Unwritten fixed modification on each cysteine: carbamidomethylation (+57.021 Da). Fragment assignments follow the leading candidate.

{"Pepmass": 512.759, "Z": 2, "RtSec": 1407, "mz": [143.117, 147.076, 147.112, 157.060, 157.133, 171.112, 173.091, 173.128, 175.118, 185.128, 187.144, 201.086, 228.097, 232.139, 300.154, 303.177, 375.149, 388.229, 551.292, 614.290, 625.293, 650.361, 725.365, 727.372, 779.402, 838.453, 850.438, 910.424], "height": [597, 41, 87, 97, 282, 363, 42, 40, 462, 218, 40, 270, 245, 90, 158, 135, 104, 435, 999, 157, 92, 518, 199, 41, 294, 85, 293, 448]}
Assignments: y1 +R at 175.118 | y2 +G at 232.139 | y4 +GV at 388.229 | y5 +Y at 551.292 | y6 +V at 650.361 | y7 +E at 779.402 | y8 +A at 850.438 | b4 at 375.149 | b2-H2O at 157.060 | b3-H2O at 228.097 | a2 at 147.076 | internal AE-CO at 173.091 | internal AE at 201.086 | internal AEV at 300.154
Interpretation: SSAEVYGVGR
Confidence in the match: almost certain, 99%
Mods: none
Elemental formula: C43H69N13O16
Theoretical neutral mass: 1023.4985 Da
Share of listed intensity explained: 59%
Backbone bonds with an ion: 7 of 9
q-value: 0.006

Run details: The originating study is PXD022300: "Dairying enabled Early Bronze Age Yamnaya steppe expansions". Peptides were produced with trypsin as the protease. The spectra were recorded on Q Exactive HF.